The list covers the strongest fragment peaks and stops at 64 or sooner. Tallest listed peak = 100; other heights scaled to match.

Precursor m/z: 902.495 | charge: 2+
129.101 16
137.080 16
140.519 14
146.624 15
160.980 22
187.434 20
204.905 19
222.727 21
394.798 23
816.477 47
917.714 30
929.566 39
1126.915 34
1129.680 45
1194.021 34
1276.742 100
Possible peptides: {"LNDGQFTVIQLVGMLR": "90%"}
Modifications: none
Chemical formula: C80H134N22O23S
Theoretical neutral mass: 1802.9713 Da
Intensity explained: 47%
Bonds covered: 4 of 15
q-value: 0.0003
Precursor neutral mass: 1802.975 Da
Peaks accounted for:
y7 816.477
y8 929.566
y10 1129.680
y11 1276.742

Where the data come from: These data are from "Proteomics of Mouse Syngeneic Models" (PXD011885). Organism(s): Mus musculus. Conditions of this sample: strain: 4T1; tumor type: breast cancer; extract: membrane-enriched fraction. The enzyme used for digestion was trypsin. The instrument in this experiment was Q Exactive; ions were fragmented by HCD.